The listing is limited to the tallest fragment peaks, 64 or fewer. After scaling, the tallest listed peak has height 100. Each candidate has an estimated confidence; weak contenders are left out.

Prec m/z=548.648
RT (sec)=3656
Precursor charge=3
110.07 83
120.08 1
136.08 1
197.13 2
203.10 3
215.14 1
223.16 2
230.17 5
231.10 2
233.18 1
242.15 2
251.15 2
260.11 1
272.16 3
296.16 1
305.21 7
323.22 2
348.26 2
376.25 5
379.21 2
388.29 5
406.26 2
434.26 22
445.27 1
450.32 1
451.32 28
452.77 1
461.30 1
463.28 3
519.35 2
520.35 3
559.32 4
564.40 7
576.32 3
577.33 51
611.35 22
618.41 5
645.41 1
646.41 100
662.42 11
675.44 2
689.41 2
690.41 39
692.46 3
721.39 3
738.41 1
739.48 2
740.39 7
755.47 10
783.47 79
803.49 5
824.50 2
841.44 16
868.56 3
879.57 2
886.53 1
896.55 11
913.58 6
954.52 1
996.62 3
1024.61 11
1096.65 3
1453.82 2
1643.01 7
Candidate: (tmtpro)-ASNIITEC(cam)K(tmtpro)
Assignment confidence: confident
Formula: C58[13C]14H124N14[15N]4O22S | Theoretical neutral mass: 1642.9209 Da | Cleavages seen: 8 of 8 | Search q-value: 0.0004 | Species: Rattus norvegicus | Measured neutral mass: 1642.922 Da
Peaks accounted for:
intact tag 305.21
a1 348.26
b1 376.25
b2-H2O 445.27
y1 451.32
b2 463.28
b3-H2O 559.32
b3 577.33
y2 611.35
a4 662.42
b4 690.41
y3 740.39
b5 803.49
y4 841.44
b6-H2O 886.53
y5 954.52

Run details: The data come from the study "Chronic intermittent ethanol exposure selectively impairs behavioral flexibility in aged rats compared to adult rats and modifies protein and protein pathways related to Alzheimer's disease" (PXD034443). Species sampled: Rattus norvegicus. Experimental condition: material: hippocampus; time: young adult (8 weeks old at start); tmt mix: ethanol gavage and water gavage rats; fraction: 4. Digestion: trypsin. Spectrometer: Q Exactive HF.